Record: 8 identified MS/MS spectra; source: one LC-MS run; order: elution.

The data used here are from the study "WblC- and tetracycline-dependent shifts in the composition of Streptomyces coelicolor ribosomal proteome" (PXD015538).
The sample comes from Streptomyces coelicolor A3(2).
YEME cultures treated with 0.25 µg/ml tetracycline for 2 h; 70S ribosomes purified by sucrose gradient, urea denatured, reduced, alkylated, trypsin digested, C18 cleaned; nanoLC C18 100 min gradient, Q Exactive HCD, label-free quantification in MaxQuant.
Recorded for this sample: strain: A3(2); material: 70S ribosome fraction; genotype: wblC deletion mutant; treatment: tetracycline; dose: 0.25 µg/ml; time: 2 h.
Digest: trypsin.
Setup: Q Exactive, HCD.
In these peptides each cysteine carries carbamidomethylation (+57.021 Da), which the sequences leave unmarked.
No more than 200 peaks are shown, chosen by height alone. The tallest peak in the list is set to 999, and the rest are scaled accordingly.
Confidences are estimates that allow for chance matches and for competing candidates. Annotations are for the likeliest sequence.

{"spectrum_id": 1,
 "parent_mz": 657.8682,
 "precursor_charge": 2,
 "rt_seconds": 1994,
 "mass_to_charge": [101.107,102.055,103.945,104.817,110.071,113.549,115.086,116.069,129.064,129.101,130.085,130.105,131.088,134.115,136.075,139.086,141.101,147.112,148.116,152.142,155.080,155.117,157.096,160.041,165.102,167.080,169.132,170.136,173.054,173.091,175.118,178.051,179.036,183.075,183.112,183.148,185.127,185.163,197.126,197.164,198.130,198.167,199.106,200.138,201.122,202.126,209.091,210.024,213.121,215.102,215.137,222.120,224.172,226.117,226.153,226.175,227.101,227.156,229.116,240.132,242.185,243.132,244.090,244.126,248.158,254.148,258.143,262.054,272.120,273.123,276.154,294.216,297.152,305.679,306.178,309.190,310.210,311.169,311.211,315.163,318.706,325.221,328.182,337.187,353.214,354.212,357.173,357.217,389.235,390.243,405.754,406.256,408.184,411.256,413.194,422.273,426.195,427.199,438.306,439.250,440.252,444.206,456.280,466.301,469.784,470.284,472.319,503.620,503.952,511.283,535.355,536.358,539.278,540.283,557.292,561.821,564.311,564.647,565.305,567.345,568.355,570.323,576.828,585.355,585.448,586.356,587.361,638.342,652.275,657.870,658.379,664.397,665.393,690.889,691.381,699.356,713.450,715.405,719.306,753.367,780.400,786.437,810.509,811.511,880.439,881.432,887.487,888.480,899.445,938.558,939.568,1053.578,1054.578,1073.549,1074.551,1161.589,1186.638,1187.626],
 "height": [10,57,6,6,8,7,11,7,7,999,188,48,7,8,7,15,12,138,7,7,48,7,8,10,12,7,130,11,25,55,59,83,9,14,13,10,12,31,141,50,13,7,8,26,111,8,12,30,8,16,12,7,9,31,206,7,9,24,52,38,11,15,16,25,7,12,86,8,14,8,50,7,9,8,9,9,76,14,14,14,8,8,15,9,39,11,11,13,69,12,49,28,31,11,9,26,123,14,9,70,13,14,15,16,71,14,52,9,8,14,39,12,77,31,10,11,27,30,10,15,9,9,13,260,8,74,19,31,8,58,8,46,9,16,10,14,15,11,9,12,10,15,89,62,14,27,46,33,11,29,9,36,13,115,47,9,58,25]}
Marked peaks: y1+ at 175.118; y4+ at 472.319; y6+ at 715.405; y7+ at 786.437; y8+ at 887.487; y10+ at 1073.549; y11+ at 1186.638; b2+ at 242.185; y5-NH3+ at 570.323; b2-H2O+ at 224.172; b5-H2O+ at 511.283; a1+ at 101.107; parent++ at 657.870; immonium E at 102.055; y10+ isotope at 1074.551
Call: KLGETAQDLALR
Conf.: 90%
Elemental formula: C56H99N17O19 | Calculated monoisotopic mass: 1313.7303 Da | Precursor mass error: -6.4 ppm | Protein match: Heparin-binding hemagglutinin (SCO4199, Q9FCH0) | Location: 92-103

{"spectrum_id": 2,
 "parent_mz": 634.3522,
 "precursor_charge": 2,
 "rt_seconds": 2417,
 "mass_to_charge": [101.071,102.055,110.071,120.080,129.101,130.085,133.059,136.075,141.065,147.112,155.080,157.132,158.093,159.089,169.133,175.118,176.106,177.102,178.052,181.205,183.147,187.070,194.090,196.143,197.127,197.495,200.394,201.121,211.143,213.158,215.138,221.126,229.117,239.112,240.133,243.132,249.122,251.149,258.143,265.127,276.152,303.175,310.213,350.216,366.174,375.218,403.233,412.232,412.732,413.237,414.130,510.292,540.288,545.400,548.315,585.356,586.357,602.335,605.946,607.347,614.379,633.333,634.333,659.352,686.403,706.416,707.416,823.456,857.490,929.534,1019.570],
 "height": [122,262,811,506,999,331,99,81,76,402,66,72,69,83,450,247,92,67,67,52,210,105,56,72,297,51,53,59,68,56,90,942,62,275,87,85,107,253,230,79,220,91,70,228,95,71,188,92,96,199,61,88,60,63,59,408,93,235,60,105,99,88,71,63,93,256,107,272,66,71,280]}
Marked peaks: y1+ at 147.112; y2+ at 276.152; y3+ at 375.218; y5+ at 585.356; y6+ at 686.403; y7+ at 823.456; y7++ at 412.232; y9+ at 1019.570; y9++ at 510.292; b2+ at 249.122; y1-H2O+ at 129.101; y1-NH3+ at 130.085; y2-H2O+ at 258.143; y7-H2O++ at 403.233; a2+ at 221.126; internal-PV-CO at 169.133; internal-PI-CO at 183.147; internal-PV at 197.127; internal-VE-CO at 201.121; internal-PI at 211.143; internal-IV at 213.158; internal-VE at 229.117; internal-HT at 239.112; immonium E at 102.055; immonium H at 110.071; immonium F at 120.080; y7++ isotope at 412.732; y5+ isotope at 586.357
Call: TFPVHTPIVEK
Conf.: 99%
Elemental formula: C60H94N14O16 | Calculated monoisotopic mass: 1266.6972 Da | Precursor mass error: -5.8 ppm | Protein match: Large ribosomal subunit protein bL19 (rplS, P0A477) | Location: 73-83

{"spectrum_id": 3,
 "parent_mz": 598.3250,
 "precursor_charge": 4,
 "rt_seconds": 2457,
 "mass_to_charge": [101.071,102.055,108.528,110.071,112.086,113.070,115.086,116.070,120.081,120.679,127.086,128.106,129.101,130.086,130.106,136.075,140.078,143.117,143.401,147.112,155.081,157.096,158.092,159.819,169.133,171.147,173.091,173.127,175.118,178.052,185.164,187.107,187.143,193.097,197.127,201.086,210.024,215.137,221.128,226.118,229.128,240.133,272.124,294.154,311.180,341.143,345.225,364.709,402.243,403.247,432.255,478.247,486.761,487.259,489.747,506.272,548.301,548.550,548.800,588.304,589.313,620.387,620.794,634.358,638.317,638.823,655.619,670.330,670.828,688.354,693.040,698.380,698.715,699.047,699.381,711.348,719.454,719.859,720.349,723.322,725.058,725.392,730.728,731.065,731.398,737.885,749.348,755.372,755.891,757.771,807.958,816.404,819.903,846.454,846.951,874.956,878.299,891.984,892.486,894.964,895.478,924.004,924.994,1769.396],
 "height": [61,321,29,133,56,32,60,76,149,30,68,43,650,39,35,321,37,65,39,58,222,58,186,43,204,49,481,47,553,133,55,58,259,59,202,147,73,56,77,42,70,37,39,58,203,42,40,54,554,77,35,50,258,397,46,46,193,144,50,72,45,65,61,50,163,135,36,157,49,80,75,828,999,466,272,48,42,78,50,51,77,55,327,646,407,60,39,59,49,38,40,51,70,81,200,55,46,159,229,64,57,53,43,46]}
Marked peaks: y1+ at 175.118; y3+ at 345.225; y4+ at 402.243; y6+ at 588.304; y8+ at 816.404; y9++ at 486.761; y12++ at 638.317; y17++ at 891.984; y20+++ at 698.380; y21+++ at 730.728; y21++++ at 548.301; b2+ at 201.086; y1-NH3+ at 158.092; y2-NH3+ at 229.128; y9-NH3++ at 478.247; a2+ at 173.091; internal-DGV at 272.124; internal-PGR at 311.180; internal-PGRPVI at 620.387; immonium E at 102.055; immonium R-NH3 at 112.086; y4+ isotope at 403.247; y21++++ isotope at 548.550; y21++++ 2nd isotope at 548.800; y6+ isotope at 589.313; y12++ isotope at 638.823; y20+++ isotope at 698.715; y20+++ 2nd isotope at 699.047; y20+++ 3rd isotope at 699.381; y21+++ isotope at 731.065; y21+++ 2nd isotope at 731.398; y17++ isotope at 892.486
Call: AEPPGRPVIVVSTDREVADGVAR
Conf.: 90%
Elemental formula: C102H172N32O34 | Calculated monoisotopic mass: 2389.2714 Da | Precursor mass error: -0.2 ppm | Protein match: RNA-binding protein (SCO2137, Q9X7Z6) | Location: 409-431

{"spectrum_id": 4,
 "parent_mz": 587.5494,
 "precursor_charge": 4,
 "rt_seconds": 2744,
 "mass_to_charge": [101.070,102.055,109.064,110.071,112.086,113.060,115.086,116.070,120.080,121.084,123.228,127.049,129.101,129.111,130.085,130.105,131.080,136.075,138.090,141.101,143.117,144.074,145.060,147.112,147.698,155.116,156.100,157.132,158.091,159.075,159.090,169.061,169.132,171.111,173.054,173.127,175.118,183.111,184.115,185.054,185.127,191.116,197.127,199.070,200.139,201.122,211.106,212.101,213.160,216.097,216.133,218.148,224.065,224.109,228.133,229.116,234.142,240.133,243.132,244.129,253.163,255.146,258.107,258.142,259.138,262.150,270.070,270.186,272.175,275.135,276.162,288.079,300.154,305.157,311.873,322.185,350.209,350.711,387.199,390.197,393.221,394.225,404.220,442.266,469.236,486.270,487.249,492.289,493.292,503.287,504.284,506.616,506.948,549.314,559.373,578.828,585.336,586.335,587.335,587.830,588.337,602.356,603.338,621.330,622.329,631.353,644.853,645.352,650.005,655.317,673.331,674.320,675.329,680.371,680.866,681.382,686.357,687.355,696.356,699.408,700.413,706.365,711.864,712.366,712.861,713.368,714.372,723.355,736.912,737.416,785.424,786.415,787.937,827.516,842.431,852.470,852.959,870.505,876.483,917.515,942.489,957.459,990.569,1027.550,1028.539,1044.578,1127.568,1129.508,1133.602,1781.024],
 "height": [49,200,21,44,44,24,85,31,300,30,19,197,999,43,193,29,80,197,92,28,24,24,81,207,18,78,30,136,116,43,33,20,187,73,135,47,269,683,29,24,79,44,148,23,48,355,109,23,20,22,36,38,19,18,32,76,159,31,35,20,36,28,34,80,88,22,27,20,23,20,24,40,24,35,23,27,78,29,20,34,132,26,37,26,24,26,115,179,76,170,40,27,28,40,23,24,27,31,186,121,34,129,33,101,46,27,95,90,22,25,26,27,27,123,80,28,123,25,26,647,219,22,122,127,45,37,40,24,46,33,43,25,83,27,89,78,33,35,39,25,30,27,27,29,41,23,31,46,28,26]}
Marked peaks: y1+ at 175.118; y2+ at 276.162; y3+ at 404.220; y4+ at 503.287; y5+ at 602.356; y6+ at 699.408; y6++ at 350.209; y7+ at 827.516; y8+ at 990.569; y13++ at 787.937; y14++ at 852.470; b2+ at 229.116; b11+ at 1129.508; y1-NH3+ at 158.091; y2-NH3+ at 259.138; y3-NH3+ at 387.199; y4-NH3+ at 486.270; y5-NH3+ at 585.336; b2-H2O+ at 211.106; a1+ at 102.055; a2+ at 201.122; a3+ at 258.142; internal-GAE at 258.107; internal-GDD at 288.079; immonium Q at 101.070; immonium R-NH3 at 112.086; immonium R at 129.111; immonium Y at 136.075; y6++ isotope at 350.711; y6+ isotope at 700.413
Call: EVGDDGAESIRLDYKPVVQTR
Conf.: 99%
Elemental formula: C100H163N29O36 | Calculated monoisotopic mass: 2346.1816 Da | Precursor mass error: -5.6 ppm | Protein match: Succinate dehydrogenase flavoprotein subunit (dhsA, Q9KZ90) | Location: 556-576

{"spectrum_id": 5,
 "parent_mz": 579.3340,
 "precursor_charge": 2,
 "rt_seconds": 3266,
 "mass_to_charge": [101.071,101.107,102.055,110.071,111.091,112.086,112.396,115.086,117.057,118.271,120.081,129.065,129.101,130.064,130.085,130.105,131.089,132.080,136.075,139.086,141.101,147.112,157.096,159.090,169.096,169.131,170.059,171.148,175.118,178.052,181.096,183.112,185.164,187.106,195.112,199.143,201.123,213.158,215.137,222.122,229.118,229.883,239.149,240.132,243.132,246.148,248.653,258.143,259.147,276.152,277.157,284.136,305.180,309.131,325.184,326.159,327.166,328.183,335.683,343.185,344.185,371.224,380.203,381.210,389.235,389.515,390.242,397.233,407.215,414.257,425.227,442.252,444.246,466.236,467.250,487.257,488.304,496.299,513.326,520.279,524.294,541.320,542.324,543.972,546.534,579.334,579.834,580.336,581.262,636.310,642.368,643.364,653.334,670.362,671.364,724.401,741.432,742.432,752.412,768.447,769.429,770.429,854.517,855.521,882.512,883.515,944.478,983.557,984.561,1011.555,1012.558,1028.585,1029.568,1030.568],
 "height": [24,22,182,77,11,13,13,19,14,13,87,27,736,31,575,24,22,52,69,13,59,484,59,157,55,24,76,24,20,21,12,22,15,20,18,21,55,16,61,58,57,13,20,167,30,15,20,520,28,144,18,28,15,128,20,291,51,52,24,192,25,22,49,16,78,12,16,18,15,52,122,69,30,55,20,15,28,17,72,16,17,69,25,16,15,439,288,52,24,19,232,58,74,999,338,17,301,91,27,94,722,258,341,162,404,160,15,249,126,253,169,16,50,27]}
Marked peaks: y1+ at 147.112; y2+ at 276.152; y3+ at 389.235; y4+ at 488.304; b2+ at 343.185; b3+ at 442.252; b4+ at 541.320; b5+ at 670.362; b5++ at 335.683; b6+ at 769.429; b7+ at 882.512; b8+ at 1011.555; y1-H2O+ at 129.101; y1-NH3+ at 130.085; y2-H2O+ at 258.143; y3-H2O+ at 371.224; b2-NH3+ at 326.159; b3-NH3+ at 425.227; b4-NH3+ at 524.294; b5-NH3+ at 653.334; a3+ at 414.257; a4+ at 513.326; a5+ at 642.368; a6+ at 741.432; a7+ at 854.517; a8+ at 983.557; parent++ at 579.334; internal-VV-CO at 171.148; internal-VL-CO at 185.164; internal-VV at 199.143; internal-VE-CO at 201.123; internal-VL at 213.158; internal-LE-CO at 215.137; internal-VE at 229.118; internal-LE at 243.132; internal-VVE at 328.183; immonium K at 101.107; immonium E at 102.055; immonium R-NH3 at 112.086; immonium W at 159.090; y1-H2O+ isotope at 130.105; y1-NH3+ isotope at 131.089; y2-H2O+ isotope at 259.147; y2+ isotope at 277.157; b2+ isotope at 344.185; y3+ isotope at 390.242; b4+ isotope at 542.324; parent++ isotope at 579.834; parent++ 2nd isotope at 580.336; b5+ isotope at 671.364; a6+ isotope at 742.432; b6+ isotope at 770.429; a7+ isotope at 855.521; b7+ isotope at 883.515; a8+ isotope at 984.561; b8+ isotope at 1012.558
Call: WRVVEVLEK
Conf.: 99%
Elemental formula: C54H88N14O14 | Calculated monoisotopic mass: 1156.6604 Da | Precursor mass error: -6.0 ppm | Protein match: Small ribosomal subunit protein uS17 (rpsQ, Q9L0D1) | Location: 85-93

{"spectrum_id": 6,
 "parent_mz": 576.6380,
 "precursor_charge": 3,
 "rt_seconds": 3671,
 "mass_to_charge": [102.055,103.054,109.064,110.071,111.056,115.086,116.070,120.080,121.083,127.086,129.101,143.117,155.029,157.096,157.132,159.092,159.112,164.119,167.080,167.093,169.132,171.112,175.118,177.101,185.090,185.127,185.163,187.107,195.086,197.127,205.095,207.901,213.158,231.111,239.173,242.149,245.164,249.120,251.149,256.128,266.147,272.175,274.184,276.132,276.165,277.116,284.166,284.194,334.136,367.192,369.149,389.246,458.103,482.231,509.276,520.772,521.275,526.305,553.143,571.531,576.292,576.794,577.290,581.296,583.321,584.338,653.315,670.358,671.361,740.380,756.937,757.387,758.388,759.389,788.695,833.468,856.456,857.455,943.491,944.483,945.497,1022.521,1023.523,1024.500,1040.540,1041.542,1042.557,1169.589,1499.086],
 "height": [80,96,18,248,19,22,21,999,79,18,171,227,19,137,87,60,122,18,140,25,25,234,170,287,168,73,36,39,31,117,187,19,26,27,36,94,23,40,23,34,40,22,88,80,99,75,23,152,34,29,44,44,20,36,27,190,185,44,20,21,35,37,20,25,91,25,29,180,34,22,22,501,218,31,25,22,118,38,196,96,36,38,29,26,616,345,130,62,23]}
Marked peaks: y1+ at 175.118; y2+ at 276.165; y3+ at 389.246; y4+ at 526.305; y5+ at 583.321; y6+ at 670.358; y7+ at 757.387; y8+ at 856.456; y9+ at 943.491; y10+ at 1040.540; y10++ at 520.772; y11+ at 1169.589; b2+ at 171.112; b3+ at 284.194; y4-NH3+ at 509.276; y10-H2O+ at 1022.521; a2+ at 143.117; internal-PS-CO at 157.096; internal-LA-CO at 157.132; internal-SV-CO at 159.112; internal-PS-H2O at 167.080; internal-GH-CO at 167.093; internal-GF-CO at 177.101; internal-PS at 185.090; internal-LA at 185.127; internal-SV at 187.107; internal-GH at 195.086; internal-GF at 205.095; internal-GLA at 242.149; internal-FE-CO at 249.120; internal-HL at 251.149; internal-AGF at 276.132; internal-FE at 277.116; internal-GFE at 334.136; internal-SSGH at 369.149; immonium E at 102.055; immonium H at 110.071; immonium F at 120.080; immonium F isotope at 121.083; y10++ isotope at 521.275; y6+ isotope at 671.361; y7+ isotope at 758.388; y7+ 2nd isotope at 759.389; y8+ isotope at 857.455; y10-H2O+ isotope at 1023.523; y10+ isotope at 1041.542
Call: LGLAGFEPSVSSGHLTR
Conf.: 99%
Elemental formula: C76H122N22O24 | Calculated monoisotopic mass: 1726.9002 Da | Precursor mass error: -4.7 ppm | Protein match: Hydrogenase (SCO1073, Q9K426) | Location: 249-265

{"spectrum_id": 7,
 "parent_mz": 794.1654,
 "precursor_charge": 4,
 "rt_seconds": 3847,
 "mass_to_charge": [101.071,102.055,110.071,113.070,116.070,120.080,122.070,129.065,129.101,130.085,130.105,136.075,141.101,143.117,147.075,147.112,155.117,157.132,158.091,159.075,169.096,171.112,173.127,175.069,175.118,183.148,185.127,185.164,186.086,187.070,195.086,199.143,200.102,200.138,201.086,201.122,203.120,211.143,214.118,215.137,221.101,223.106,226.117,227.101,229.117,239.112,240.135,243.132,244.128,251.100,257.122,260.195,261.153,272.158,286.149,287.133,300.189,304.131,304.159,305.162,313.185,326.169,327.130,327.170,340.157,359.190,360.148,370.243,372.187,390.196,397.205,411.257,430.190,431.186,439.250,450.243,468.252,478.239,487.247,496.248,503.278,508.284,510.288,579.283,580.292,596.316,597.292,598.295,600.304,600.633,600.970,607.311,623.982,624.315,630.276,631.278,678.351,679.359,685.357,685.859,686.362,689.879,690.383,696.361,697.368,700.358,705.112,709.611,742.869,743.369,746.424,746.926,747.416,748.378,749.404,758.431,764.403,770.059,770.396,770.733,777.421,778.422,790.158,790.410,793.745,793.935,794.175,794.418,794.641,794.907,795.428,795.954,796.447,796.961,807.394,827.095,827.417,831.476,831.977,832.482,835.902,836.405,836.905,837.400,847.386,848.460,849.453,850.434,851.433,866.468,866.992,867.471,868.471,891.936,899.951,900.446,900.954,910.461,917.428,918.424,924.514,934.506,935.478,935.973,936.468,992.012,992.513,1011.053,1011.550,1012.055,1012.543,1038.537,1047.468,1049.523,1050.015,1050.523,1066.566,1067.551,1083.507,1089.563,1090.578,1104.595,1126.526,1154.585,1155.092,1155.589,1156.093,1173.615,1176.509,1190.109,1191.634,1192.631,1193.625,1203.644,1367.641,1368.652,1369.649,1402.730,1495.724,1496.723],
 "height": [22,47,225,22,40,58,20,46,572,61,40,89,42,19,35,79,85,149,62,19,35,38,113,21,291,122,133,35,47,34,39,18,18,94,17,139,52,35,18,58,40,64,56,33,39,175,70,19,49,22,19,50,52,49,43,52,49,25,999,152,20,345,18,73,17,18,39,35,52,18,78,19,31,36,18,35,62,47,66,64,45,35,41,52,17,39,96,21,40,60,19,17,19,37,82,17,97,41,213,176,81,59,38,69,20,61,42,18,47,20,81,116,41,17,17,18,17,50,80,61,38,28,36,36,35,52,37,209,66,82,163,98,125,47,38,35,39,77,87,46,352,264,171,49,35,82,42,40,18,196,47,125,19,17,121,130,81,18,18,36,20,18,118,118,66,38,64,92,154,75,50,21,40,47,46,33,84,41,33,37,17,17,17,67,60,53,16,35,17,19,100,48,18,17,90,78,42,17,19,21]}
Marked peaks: y1+ at 175.118; y2+ at 304.159; y5+ at 630.276; y10++ at 607.311; y12++ at 685.357; y13++ at 742.869; y14++ at 807.394; y15++ at 835.902; y16++ at 899.951; y16+++ at 600.304; y17++ at 935.478; y17+++ at 623.982; y18++ at 992.012; y19++ at 1049.523; y21++ at 1154.585; y21+++ at 770.059; y22++ at 1190.109; b4+ at 359.190; b5+ at 496.248; b6+ at 597.292; b7+ at 696.361; b9+ at 866.468; b12+ at 1191.634; b12++ at 596.316; y1-NH3+ at 158.091; y2-H2O+ at 286.149; y2-NH3+ at 287.133; y9-NH3+ at 1083.507; b3-H2O+ at 240.135; b5-H2O+ at 478.239; b6-H2O+ at 579.283; b7-H2O+ at 678.351; b8-H2O+ at 777.421; b9-H2O+ at 848.460; b12-H2O+ at 1173.615; a5+ at 468.252; internal-AP-CO at 141.101; internal-VA-CO at 143.117; internal-IA-CO at 157.132; internal-GE-CO at 159.075; internal-AP at 169.096; internal-VA at 171.112; internal-SL-CO at 173.127; internal-PI-CO at 183.148; internal-IA at 185.127; internal-GE at 187.070; internal-VV at 199.143; internal-AK at 200.138; internal-SL at 201.122; internal-PI at 211.143; internal-NV at 214.118; internal-LT at 215.137; internal-TH-H2O at 221.101; internal-ID at 229.117; internal-TH at 239.112; internal-TVV at 300.189; internal-PID at 326.169; internal-PND at 327.130; internal-THT at 340.157; internal-IAKG at 370.243; internal-APID at 397.205; internal-KGED at 430.190; internal-PIDI at 439.250; internal-PIDIA at 510.288; immonium E at 102.055; immonium H at 110.071; y2+ isotope at 305.162; internal-PID isotope at 327.170; b6+ isotope at 598.295; y16+++ isotope at 600.633; y16+++ 2nd isotope at 600.970; y17+++ isotope at 624.315; y5+ isotope at 631.278; b7-H2O+ isotope at 679.359; y12++ isotope at 685.859; y12++ 2nd isotope at 686.362; b7+ isotope at 697.368; y13++ isotope at 743.369; y21+++ isotope at 770.396; y21+++ 2nd isotope at 770.733; b8-H2O+ isotope at 778.422; y15++ isotope at 836.405; y15++ 2nd isotope at 836.905; y15++ 3rd isotope at 837.400; b9+ isotope at 867.471; b9+ 2nd isotope at 868.471; y16++ isotope at 900.446; y16++ 2nd isotope at 900.954; y17++ isotope at 935.973; y17++ 2nd isotope at 936.468; y18++ isotope at 992.513; y21++ isotope at 1155.092; y21++ 2nd isotope at 1155.589; y21++ 3rd isotope at 1156.093; b12+ isotope at 1192.631; b12+ 2nd isotope at 1193.625
Call: GSLTHTVVAPIDIAKGEDGVLNVTRPNDER
Conf.: 99%
Elemental formula: C135H225N41O47 | Calculated monoisotopic mass: 3172.6477 Da | Precursor mass error: -4.8 ppm | Protein match: Large ribosomal subunit protein uL6 (rplF, P46786) | Location: 31-60

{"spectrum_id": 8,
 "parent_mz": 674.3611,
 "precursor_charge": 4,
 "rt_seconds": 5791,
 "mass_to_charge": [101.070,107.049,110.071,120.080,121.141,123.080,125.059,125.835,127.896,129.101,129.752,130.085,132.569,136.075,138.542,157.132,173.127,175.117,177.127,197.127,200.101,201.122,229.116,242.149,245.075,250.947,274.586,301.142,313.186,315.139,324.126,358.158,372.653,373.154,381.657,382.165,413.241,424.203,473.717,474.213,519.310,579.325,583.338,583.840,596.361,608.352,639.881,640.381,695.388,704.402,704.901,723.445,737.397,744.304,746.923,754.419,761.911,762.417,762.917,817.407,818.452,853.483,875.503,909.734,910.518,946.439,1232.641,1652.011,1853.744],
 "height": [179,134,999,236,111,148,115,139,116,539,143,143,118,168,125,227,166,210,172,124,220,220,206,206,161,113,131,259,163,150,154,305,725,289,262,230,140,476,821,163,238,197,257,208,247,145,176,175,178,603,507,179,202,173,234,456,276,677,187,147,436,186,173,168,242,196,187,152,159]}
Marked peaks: y1+ at 175.117; y5+ at 596.361; y7+ at 754.419; y8+ at 853.483; y10++ at 519.310; y11++ at 583.338; y12++ at 639.881; y13++ at 704.402; y14++ at 761.911; y15++ at 818.452; y17++ at 910.518; b3+ at 324.126; b7++ at 381.657; b9+ at 946.439; b9++ at 473.717; y5-NH3+ at 579.325; y7-NH3+ at 737.397; y13-H2O++ at 695.388; b6-H2O++ at 315.139; b7-H2O+ at 744.304; b7-H2O++ at 372.653; internal-QA at 200.101; internal-DI-CO at 201.122; internal-DI at 229.116; internal-LQ at 242.149; internal-DE at 245.075; internal-LQA at 313.186; internal-LDE at 358.158; immonium Q at 101.070; immonium H at 110.071; b7-H2O++ isotope at 373.154; y11++ isotope at 583.840; y12++ isotope at 640.381; y13++ isotope at 704.901
Call: EGHSVHDIALLDELQAIVGTPARPR
Conf.: 99%
Elemental formula: C117H192N36O37 | Calculated monoisotopic mass: 2693.4249 Da | Precursor mass error: -3.6 ppm | Protein match: Helicase protein (SCO2952, Q9L1U3) | Location: 462-486